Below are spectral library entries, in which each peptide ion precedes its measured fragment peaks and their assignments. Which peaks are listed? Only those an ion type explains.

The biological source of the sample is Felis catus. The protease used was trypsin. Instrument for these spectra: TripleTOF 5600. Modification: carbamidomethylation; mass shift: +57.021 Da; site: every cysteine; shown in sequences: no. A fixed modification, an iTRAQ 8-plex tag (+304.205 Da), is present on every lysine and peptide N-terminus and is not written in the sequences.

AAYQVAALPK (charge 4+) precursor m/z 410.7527
136.08: 80 = imm Y
171.11: 12 = int. VA
305.21: 16 = intact tag
348.25: 4 = a(1)
376.25: 89 = b(1)
419.30: 7 = a(2)
447.28: 100 = b(2)
451.32: 46 = y(1)
548.37: 33 = y(2)
582.35: 5 = a(3)
610.34: 25 = b(3)
738.41: 58 = b(4)
837.47: 8 = b(5)
908.52: 5 = b(6)
Confidence: firm, 99%

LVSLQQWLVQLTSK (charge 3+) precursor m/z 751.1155
159.09: 100 = imm W
257.12: 7 = int. QQ
418.30: 61 = b(1)
451.32: 33 = y(1)
457.24: 7 = int. SLQQ
517.37: 47 = b(2)
538.35: 40 = y(2)
586.38: 27 = b(3)-18
604.39: 42 = b(3)
621.38: 8 = y(3)-18
639.40: 57 = y(3)
699.47: 16 = b(4)-18
717.48: 36 = b(4)
845.54: 23 = b(5)
862.53: 7 = y(5)-18
863.52: 8 = y(5)-17
880.53: 16 = y(5)
973.60: 71 = b(6)
979.63: 17 = y(6)
1131.67: 6 = a(7)
1159.67: 43 = b(7)
1272.75: 7 = b(8)
Confidence: firm, 99%

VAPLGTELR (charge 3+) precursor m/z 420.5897
102.06: 3 = imm E
112.09: 3 = imm R-17
131.08: 2 = int. GT-28
141.07: 3 = int. GT-18
158.09: 11 = y(1)-17
159.08: 4 = int. GT
169.10: 3 = int. AP
171.11: 2 = int. LG
175.12: 27 = y(1)
183.15: 26 = int. PL-28
203.10: 2 = int. TE-28
211.14: 6 = int. PL
215.14: 3 = int. EL-28
231.10: 4 = int. TE
243.13: 2 = int. EL
268.17: 3 = int. PLG
270.11: 12 = int. GTE-18
271.18: 13 = y(2)-17
288.12: 7 = int. GTE
288.20: 38 = y(2)
305.21: 38 = intact tag
376.28: 18 = a(1)
400.22: 2 = y(3)-17
401.20: 3 = int. LGTE
404.28: 100 = b(1)
417.25: 5 = y(3)
447.32: 7 = a(2)
475.31: 65 = b(2)
518.29: 7 = y(4)
557.30: 12 = y(5)-18
558.29: 3 = y(5)-17
575.31: 64 = y(5)
670.38: 6 = y(6)-18
688.40: 38 = y(6)
767.44: 5 = y(7)-18
785.45: 17 = y(7)
Confidence: firm, 99%